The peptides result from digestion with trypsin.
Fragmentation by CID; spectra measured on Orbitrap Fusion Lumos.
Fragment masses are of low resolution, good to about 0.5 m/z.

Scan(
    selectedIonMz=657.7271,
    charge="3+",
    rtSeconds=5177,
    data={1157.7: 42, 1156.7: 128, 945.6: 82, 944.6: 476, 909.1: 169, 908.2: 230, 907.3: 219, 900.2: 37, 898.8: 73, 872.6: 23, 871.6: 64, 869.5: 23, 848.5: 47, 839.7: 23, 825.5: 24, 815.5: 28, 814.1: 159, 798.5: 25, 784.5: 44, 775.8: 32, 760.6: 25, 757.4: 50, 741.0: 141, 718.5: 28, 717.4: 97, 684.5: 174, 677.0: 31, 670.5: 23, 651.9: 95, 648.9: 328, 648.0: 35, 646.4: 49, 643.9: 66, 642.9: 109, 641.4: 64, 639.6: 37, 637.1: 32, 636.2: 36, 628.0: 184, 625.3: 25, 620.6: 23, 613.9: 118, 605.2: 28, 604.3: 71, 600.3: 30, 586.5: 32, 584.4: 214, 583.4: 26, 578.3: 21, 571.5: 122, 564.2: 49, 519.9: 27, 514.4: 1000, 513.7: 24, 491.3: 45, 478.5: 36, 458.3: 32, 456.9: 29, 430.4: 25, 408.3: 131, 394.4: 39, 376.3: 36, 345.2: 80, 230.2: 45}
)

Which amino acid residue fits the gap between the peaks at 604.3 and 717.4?
They sit 113.1 apart, and that matches leucine or isoleucine (L/I) (residue mass 113.1).

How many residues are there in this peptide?
13 residues.

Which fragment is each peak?
b1 345.2, b3++ 408.3, a2 430.4, b2 458.3, y4 491.3, b5++ 514.4, b6++ 571.5, y5 604.3, y5 isotope 605.2, b7++ 628.0, precursor-H2O+++ 651.9, b8++ 684.5, y6 717.4, y6 isotope 718.5, b9++ 741.0, y11++ 757.4, b10++ 784.5, b3-NH3 798.5, y12++ 814.1, b3 815.5, b11++ 848.5, y8 944.6, y8 isotope 945.6, y10 1156.7, y10 isotope 1157.7

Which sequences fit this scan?
[TMT6plex]-DLK[TMT6plex]PDNILISQTR
Match confidence: 99%

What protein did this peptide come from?
Serine/threonine-protein kinase PDIK1L (PDIK1L, Q8N165), residues 164 to 176.

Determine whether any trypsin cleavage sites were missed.
None.

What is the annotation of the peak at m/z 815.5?
What appears at m/z 815.5 is b3, namely the first 3 residues (DLK), charge 1+.

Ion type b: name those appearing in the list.
b1, b2, b3, b5, b6, b7, b8, b9, b10 and b11.